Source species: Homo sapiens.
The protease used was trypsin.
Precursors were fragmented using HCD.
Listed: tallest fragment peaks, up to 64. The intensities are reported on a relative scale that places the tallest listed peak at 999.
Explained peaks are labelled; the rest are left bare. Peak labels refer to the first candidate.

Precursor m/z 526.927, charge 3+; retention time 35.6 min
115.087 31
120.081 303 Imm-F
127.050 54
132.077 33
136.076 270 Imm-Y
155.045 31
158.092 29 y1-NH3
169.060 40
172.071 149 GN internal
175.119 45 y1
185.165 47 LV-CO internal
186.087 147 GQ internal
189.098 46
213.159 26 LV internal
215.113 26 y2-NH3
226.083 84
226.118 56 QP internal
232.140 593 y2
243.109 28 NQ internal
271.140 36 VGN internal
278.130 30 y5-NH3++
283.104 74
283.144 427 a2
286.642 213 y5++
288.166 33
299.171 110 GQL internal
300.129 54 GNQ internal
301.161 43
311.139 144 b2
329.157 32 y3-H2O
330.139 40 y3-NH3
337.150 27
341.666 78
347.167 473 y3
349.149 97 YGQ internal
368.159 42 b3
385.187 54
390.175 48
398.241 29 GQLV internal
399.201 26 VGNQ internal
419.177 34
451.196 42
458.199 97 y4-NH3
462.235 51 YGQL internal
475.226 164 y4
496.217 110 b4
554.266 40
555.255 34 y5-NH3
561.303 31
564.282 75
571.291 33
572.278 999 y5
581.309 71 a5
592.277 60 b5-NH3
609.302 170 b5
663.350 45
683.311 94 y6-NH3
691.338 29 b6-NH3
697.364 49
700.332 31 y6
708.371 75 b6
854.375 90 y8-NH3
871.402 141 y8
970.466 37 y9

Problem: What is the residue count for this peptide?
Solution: Residues: 14.

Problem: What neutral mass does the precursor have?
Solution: M = (m/z − 1.00728) × 3 = 1577.759 Da.

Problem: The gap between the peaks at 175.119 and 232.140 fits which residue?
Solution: The difference is 57.021, which corresponds to glycine (G), residue mass 57.021.

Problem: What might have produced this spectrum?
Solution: FYGQLVGNQPQN(+0.98)GR (confidence 99%)